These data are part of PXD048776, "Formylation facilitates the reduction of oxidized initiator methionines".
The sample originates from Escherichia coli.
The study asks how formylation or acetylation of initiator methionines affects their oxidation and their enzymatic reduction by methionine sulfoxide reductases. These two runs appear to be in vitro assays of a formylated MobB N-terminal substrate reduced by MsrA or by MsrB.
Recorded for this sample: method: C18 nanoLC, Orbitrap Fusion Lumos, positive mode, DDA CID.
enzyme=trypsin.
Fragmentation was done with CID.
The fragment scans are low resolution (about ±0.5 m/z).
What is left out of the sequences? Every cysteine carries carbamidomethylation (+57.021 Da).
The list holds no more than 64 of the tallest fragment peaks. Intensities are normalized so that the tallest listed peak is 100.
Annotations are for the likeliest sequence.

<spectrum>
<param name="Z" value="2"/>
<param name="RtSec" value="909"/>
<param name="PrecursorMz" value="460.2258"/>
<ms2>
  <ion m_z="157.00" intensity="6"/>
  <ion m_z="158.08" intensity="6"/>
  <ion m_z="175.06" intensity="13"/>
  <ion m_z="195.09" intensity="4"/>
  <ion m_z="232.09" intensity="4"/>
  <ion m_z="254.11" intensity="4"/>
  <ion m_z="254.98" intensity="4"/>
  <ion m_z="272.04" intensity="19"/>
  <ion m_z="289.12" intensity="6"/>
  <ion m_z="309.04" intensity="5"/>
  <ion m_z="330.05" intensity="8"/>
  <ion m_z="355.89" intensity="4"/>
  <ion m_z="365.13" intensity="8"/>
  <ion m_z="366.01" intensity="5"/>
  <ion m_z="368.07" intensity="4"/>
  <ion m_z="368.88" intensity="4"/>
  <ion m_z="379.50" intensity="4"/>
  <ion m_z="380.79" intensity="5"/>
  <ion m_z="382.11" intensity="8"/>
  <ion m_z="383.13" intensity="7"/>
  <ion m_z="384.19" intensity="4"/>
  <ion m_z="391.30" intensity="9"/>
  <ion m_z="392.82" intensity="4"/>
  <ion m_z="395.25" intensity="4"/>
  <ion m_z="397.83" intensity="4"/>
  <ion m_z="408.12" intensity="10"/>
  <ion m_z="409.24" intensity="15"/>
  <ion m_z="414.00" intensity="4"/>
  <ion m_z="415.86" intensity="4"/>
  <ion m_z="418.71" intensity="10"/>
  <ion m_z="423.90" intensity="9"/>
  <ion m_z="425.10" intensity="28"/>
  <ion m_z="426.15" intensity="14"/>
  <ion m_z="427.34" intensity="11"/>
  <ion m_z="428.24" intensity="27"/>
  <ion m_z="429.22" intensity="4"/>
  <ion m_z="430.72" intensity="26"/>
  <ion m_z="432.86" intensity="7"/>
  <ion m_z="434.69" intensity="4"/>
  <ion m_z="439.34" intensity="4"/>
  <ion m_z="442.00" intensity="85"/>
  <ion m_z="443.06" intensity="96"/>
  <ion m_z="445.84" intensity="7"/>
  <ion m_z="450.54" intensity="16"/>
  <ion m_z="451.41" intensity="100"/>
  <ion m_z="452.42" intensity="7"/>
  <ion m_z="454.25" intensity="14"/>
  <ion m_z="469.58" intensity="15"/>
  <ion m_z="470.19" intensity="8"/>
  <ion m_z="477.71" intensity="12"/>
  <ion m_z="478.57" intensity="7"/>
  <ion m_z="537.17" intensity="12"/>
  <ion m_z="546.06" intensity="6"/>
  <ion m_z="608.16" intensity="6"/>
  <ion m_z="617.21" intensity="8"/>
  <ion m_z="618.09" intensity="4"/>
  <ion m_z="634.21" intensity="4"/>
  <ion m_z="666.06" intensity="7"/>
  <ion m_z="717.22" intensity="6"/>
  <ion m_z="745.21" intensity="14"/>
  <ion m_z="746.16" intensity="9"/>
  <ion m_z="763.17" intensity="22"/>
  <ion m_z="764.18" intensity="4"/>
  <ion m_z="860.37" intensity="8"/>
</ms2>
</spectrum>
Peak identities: 175.06 -> y1+ +R, 537.17 -> y4+ +M(diox)AQ, 763.17 -> y6+ +PE, 382.11 -> y6++, 254.11 -> b2+ +RP, 546.06 -> b4+ +EM(diox), 617.21 -> b5+ +A, 745.21 -> b6+ +Q, 157.00 -> y1-H2O+, 365.13 -> b3-H2O+, 451.41 -> prec-H2O++, 618.09 -> b5+ isotope, 764.18 -> y6+ isotope
Call: RPEM(diox)AQR [probable]
Modifications: dioxidation on M4 | Calculated monoisotopic mass: 918.4341 Da | Precursor error: +3.1 ppm | Backbone bonds with an ion: 6 of 6 | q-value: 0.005 | Protein match: Aspartate--tRNA ligase (aspS, Q8XCI7) | Order not shown by the fragments: none